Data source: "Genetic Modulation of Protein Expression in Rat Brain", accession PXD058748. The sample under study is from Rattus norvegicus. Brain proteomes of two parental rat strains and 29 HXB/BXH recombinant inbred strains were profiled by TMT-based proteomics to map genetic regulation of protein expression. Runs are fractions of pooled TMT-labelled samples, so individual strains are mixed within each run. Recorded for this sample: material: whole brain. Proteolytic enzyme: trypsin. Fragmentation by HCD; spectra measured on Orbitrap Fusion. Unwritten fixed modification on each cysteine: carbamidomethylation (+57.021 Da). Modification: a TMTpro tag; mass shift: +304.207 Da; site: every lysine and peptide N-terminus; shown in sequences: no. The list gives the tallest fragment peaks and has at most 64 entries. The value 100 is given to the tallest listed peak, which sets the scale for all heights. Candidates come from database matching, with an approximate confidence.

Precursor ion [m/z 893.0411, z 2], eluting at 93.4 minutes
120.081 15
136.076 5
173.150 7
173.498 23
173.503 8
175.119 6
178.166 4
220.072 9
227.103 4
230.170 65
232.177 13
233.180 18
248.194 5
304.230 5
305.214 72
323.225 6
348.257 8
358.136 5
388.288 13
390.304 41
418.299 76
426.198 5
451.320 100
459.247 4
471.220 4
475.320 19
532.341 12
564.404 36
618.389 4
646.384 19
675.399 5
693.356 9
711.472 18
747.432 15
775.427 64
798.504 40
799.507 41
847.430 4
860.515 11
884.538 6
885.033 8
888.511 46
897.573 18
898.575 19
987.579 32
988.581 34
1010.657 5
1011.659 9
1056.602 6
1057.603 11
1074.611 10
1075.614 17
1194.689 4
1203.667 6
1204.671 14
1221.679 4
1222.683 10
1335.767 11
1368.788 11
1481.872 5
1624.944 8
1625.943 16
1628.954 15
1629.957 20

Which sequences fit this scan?
LGGNEIVSFLK, 0.99

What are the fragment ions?
451.320  y1 +K
564.404  y2 +L
711.472  y3 +F
798.504  y4 +S
897.573  y5 +V
1010.657  y6 +I
418.299  b1 +L
475.320  b2 +G
532.341  b3 +G
646.384  b4 +N
775.427  b5 +E
888.511  b6 +I
987.579  b7 +V
1074.611  b8 +S
1221.679  b9 +F
1056.602  b8-H2O
1203.667  b9-H2O
390.304  a1
618.389  a4
747.432  a5
860.515  a6
358.136  GGNE internal
120.081  immonium F
305.214  whole tag
799.507  y4 isotope
898.575  y5 isotope
988.581  b7 isotope

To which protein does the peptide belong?
Dolichol-phosphate mannosyltransferase subunit 1 (rCG_32280, A6JXN6), residues 261 to 271; the same sequence is also encoded elsewhere (other genes: 1).

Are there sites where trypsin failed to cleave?
No missed sites.

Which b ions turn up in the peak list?
b1, b2, b3, b4, b5, b6, b7, b8 and b9.

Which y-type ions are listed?
y1, y2, y3, y4, y5 and y6.